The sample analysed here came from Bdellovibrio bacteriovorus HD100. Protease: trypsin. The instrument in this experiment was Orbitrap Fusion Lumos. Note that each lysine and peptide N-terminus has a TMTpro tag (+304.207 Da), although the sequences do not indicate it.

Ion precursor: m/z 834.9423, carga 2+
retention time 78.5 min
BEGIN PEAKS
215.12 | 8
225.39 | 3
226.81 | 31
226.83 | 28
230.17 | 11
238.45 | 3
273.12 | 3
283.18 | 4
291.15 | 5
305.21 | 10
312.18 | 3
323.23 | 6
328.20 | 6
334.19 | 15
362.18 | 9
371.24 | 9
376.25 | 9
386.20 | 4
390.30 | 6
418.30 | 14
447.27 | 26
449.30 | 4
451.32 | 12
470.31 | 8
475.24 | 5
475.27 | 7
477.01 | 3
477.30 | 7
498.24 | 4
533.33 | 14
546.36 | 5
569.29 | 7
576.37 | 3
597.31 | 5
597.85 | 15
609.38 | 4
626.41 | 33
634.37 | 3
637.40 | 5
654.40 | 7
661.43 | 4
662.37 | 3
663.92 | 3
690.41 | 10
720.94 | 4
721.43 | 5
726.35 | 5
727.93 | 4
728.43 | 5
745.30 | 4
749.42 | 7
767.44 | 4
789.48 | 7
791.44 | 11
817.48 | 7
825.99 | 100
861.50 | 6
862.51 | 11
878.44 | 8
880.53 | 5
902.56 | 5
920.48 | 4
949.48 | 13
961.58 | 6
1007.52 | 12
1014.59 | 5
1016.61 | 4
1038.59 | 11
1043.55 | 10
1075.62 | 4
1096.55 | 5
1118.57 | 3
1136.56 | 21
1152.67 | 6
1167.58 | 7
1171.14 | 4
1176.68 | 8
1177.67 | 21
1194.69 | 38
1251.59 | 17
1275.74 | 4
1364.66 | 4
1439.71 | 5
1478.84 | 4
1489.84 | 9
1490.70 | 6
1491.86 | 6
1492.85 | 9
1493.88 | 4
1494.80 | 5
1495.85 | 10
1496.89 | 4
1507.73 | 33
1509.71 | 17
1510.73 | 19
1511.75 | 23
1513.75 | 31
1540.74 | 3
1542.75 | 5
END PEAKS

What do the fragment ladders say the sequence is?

With m/z 834.9423 and charge 2+, the precursor has a neutral mass of 1667.870 Da.

y ions read from the C-terminal end; the starting point is water plus a proton (19.018):
y ion 791.44: +772.42 = a gap (residues unknown)
y ion 920.48: +129.04 = E
y ion 1007.52: +87.04 = S
y ion 1136.56: +129.04 = E
y ion 1251.59: +115.03 = D
Between the last y ion and the whole peptide (MH+): 417.29 = L/I with the terminal +304.21

b ladder, starting at 1.007 for a proton, read from the N-terminus:
b1 418.30: +417.29 = L/I with the terminal +304.21
b2 533.33: +115.03 = D
b3 662.37: +129.04 = E
b5 878.44: +216.07 = a gap, perhaps D + T, or E + S
b6 949.48: +71.04 = A
b7 1096.55: +147.07 = F
b8 1167.58: +71.03 = A
MH+ less water exceeds the last b ion by 483.29, corresponding to a gap (residues unknown)

Reading, N- to C-terminus: LDESEAFA<gap 483.29> (unresolved stretches are given as masses). Any L could be I.

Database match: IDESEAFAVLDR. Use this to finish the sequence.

483.29 Da is VLDR, whose residues add up to 483.281.
The whole peptide comes to 1667.869 Da, against 1667.870 measured.

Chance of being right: 0.99
Fragment ions: {"y2-NH3": 273.12, "cleaved tag": 305.21, "y3-NH3": 386.20, "a1": 390.30, "b1": 418.30, "b2": 533.33, "a3": 634.37, "b3": 662.37, "y7": 791.44, "b5": 878.44, "y8": 920.48, "b6": 949.48, "y9": 1007.52, "b7": 1096.55, "y10": 1136.56, "b8": 1167.58, "y11": 1251.59}